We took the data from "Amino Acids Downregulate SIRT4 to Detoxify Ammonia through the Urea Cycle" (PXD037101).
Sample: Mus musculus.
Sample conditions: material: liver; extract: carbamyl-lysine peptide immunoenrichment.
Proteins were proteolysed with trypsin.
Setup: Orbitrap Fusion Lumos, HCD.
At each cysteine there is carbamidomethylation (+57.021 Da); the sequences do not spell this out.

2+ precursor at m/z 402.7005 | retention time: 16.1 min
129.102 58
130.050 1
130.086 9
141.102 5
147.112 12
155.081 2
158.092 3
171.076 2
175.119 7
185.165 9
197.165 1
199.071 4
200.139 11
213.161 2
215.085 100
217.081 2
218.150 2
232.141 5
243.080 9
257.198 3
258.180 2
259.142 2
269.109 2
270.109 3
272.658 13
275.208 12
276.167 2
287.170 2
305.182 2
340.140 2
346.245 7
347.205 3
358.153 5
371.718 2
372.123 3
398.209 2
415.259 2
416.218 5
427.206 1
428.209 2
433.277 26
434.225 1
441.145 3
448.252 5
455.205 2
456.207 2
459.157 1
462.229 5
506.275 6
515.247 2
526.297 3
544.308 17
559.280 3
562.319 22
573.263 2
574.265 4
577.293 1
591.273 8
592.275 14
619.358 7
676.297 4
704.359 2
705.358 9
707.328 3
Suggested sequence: (pyro)-QMKESAK
P(correct): 0.99
Mods: cyclisation to pyroglutamate on the N-terminus; Chemical formula: C33H57N9O12S; Matched intensity: 57%; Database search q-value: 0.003; Species: Mus musculus; Precursor neutral mass: 803.386 Da; Order not shown by the fragments: Q1-M2
Matched peaks: 215.085 (a2); 129.102 (y1-18); 562.319 (y5); 544.308 (y5-18); 272.658 (y5-18^2); 147.112 (y1); 200.139 (y2-18); 130.086 (y1-17); 243.080 (b2); 416.218 (y4-18); 199.071 (int(ES-18)); 287.170 (y3-18); 218.150 (y2); 305.182 (y3); 217.081 (int(ES)); 434.225 (y4)